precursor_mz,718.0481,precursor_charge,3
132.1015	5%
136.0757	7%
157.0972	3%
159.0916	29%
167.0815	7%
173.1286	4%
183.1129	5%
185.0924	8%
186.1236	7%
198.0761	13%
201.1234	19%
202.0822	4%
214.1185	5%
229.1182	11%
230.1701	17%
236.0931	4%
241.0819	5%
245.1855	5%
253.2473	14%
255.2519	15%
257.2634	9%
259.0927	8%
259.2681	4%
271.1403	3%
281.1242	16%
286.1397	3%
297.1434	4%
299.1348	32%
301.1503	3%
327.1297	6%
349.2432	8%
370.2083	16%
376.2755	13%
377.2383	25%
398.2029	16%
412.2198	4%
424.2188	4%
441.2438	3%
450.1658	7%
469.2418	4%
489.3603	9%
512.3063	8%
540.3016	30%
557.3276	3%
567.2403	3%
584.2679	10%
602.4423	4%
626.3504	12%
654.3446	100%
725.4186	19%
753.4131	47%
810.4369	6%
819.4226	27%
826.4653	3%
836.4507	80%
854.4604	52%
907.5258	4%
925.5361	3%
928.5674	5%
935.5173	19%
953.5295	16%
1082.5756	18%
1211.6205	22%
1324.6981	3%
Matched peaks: 132.10 y1+, 136.08 imm. Y, 157.10 int(PS-CO), 167.08 int(PS-H2O), 173.13 int(VT-CO), 183.11 int(VT-H2O), 185.09 int(PS), 186.12 int(NV-CO), 201.12 int(VT), 202.08 int(SN), 214.12 int(NV), 229.12 int(VE), 230.17 tag ion, 241.08 int(EE-H2O), 245.19 y2+, 259.09 int(EE), 281.12 int(PSN-H2O), 286.14 int(VAD), 299.13 int(PSN), 301.15 int(SNV), 349.24 a1+, 377.24 b1+, 398.20 int(PSNV), 412.22 int(LPSN), 469.24 int(PSNVA), 512.31 a2+, 540.30 b2+, 584.27 int(PSNVAD), 626.35 a3+, 654.34 b3+, 725.42 a4+, 753.41 b4+, 810.44 y8-H2O+, 826.47 a5+, 836.45 b5-H2O+, 854.46 b5+, 925.54 a6+, 935.52 b6-H2O+, 953.53 b6+, 1082.58 b7+, 1211.62 b8+, 1324.70 b9+
Best hit: (tmt)-FYNVTVEELPSNVADLL
Match confidence: 99%
Formula: C96[13C]4H155N20[15N]O31 | Calculated monoisotopic mass: 2151.1302 Da | Mass error: -3.6 ppm | Share of listed intensity explained: 77% | Bonds covered: 11 of 16 | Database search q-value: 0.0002

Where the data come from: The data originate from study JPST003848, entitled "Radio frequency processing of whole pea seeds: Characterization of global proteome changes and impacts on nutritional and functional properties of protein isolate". The biological source of the sample is Lathyrus oleraceus subsp. oleraceus. The protease here was trypsin. Recorded on Q Exactive.